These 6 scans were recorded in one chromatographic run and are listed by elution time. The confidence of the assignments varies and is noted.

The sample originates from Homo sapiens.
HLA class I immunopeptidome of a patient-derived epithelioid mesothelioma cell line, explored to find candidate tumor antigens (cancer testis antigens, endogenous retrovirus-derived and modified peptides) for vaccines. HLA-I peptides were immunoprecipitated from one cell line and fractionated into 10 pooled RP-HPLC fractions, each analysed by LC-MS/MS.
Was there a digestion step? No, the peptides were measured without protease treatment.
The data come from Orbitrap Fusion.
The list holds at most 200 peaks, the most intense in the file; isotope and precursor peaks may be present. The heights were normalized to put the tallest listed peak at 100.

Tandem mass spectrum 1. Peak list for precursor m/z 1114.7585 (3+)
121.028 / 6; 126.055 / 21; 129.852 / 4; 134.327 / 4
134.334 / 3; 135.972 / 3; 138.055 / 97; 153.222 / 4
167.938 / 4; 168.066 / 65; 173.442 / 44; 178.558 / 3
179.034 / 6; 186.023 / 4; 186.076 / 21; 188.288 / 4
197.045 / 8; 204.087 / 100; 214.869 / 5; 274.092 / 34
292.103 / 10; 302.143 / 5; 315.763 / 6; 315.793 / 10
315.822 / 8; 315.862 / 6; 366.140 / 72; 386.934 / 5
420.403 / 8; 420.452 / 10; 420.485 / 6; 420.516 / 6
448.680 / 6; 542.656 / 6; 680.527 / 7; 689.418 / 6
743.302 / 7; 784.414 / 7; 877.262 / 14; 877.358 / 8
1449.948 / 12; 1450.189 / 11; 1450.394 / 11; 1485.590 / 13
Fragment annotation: no ion series assigned
Peptide candidates: unassigned

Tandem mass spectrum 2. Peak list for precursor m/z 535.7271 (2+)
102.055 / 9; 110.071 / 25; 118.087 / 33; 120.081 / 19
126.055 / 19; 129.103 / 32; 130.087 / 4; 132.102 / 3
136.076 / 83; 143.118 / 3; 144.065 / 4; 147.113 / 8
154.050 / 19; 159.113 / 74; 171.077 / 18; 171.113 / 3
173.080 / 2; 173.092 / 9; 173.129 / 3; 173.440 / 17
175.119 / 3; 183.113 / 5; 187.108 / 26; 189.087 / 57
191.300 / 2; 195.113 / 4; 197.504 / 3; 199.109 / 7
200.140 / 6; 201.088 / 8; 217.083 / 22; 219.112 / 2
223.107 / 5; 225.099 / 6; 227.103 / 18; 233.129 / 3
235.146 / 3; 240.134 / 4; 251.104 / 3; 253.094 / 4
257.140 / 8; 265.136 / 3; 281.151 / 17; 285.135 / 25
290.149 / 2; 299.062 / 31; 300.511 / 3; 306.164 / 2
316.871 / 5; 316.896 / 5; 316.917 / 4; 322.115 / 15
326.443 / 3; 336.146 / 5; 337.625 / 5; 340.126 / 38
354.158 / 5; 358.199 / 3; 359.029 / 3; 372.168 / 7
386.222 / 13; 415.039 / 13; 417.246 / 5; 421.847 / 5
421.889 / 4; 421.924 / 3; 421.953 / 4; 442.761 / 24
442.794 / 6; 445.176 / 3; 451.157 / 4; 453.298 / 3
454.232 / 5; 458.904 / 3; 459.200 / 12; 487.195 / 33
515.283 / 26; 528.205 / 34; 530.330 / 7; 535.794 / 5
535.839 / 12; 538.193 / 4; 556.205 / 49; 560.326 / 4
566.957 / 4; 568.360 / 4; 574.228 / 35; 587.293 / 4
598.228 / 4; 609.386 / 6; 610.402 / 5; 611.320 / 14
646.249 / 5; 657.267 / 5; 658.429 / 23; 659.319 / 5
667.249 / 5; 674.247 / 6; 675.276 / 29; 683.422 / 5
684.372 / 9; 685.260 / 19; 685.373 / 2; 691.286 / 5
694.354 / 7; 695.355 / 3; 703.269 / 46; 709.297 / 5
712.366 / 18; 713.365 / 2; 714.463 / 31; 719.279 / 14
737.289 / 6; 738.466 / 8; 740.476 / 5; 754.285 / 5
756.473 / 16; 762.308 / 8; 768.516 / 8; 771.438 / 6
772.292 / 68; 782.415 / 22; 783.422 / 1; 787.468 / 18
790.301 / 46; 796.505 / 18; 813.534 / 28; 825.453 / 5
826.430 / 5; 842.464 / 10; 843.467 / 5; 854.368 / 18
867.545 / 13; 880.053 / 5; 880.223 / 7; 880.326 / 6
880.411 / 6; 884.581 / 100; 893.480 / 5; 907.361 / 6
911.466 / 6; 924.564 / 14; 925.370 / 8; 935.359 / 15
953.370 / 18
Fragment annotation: 118.087 = y1 +V, 281.151 = y2 +Y, 854.368 = y7, 217.083 = b2 +SE, 556.205 = b5 +SDH, 703.269 = b6 +F, 790.301 = b7 +S, 953.370 = b8 +Y, 538.193 = b5-H2O, 685.260 = b6-H2O, 772.292 = b7-H2O, 935.359 = b8-H2O, 189.087 = a2, 528.205 = a5, 675.276 = a6, 762.308 = a7, 925.370 = a8, 322.115 = internal SDH-H2O, 340.126 = internal SDH, 354.158 = internal HFS-H2O, 372.168 = internal HFS, 487.195 = internal SDHF, 102.055 = imm. E, 110.071 = imm. H, 120.081 = imm. F, 136.076 = imm. Y
Peptide candidates:
- SESDHFSYV (highly likely, 85%)
Modifications: none; Precursor error: +4.1 ppm; Matched intensity: 39%; Bond coverage: 5 of 8; Order not fixed by the main ion series: S1-E2, S3-H5
Apparently also in the isolation window: SVAVLRGIQK (2+, m/z 535.84): 147.113 = y1, 187.108 = b2, 683.422 = b7, 714.463 = y6, 796.505 = b8, 813.534 = y7, 924.564 = b9

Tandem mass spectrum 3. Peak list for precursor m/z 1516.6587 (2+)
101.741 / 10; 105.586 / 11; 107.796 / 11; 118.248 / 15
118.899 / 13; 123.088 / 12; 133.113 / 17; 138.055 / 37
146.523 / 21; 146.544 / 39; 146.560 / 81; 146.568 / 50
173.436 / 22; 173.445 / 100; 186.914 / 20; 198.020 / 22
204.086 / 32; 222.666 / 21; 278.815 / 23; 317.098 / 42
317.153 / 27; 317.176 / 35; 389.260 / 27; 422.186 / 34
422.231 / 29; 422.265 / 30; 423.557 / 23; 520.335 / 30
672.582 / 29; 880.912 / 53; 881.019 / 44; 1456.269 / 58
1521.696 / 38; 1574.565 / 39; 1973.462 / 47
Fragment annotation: no ion series assigned
Peptide candidates: not identified

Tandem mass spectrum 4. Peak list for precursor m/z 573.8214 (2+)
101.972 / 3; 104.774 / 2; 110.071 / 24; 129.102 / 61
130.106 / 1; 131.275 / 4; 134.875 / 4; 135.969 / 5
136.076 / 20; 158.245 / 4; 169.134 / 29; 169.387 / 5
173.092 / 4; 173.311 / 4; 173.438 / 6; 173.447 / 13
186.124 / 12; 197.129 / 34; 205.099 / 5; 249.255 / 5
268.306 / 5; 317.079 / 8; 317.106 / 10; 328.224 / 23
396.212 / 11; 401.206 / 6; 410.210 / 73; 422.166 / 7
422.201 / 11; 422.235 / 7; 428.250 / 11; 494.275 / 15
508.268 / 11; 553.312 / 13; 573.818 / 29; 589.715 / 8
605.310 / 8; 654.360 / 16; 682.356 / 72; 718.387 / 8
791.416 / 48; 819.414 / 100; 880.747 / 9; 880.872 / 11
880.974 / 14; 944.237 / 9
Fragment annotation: no ion series assigned
Peptide candidates: no confident match

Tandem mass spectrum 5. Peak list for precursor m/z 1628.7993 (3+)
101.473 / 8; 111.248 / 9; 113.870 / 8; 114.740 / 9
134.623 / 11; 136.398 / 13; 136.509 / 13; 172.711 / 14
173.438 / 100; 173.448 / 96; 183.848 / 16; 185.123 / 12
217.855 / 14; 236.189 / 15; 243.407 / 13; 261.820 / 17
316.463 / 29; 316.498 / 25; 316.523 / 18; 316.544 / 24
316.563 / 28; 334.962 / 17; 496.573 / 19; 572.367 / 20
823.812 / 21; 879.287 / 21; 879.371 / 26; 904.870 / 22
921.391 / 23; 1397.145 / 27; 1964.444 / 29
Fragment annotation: no ion series assigned
Peptide candidates: none found

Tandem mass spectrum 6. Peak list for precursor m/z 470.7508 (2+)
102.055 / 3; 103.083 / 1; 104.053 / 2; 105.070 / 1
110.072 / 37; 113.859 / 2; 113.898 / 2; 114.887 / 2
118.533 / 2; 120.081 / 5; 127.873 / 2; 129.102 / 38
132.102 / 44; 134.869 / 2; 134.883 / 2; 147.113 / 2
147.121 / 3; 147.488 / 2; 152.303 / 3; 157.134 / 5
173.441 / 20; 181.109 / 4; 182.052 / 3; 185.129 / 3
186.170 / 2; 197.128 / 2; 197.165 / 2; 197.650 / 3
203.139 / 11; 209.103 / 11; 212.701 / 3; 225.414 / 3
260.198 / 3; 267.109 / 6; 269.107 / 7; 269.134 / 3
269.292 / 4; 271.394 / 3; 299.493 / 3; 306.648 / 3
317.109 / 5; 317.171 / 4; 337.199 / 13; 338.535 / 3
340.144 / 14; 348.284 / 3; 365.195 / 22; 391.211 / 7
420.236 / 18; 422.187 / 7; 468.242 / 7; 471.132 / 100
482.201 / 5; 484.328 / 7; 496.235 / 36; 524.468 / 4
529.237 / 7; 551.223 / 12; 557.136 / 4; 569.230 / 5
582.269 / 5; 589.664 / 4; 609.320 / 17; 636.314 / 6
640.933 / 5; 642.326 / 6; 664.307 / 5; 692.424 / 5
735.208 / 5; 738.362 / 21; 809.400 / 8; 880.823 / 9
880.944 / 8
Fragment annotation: 132.102 = y1 +L, 203.139 = y2 +A, 365.195 = b4, 496.235 = b5 +M, 609.320 = b6 +I, 738.362 = b7 +E, 809.400 = b8 +A, 185.129 = y2-H2O, 129.102 = a2, 337.199 = a4, 468.242 = a5, 181.109 = internal AH-CO, 209.103 = internal AH, 269.107 = internal HM, 340.144 = internal AHM, 102.055 = imm. E, 104.053 = imm. M, 110.072 = imm. H
Peptide candidates:
- GVAHMIEAL (highly likely, 90%)
Modifications: none; Precursor error: +2.4 ppm; Matched intensity: 46%; Bond coverage: 5 of 8; Order not fixed by the main ion series: G1-H4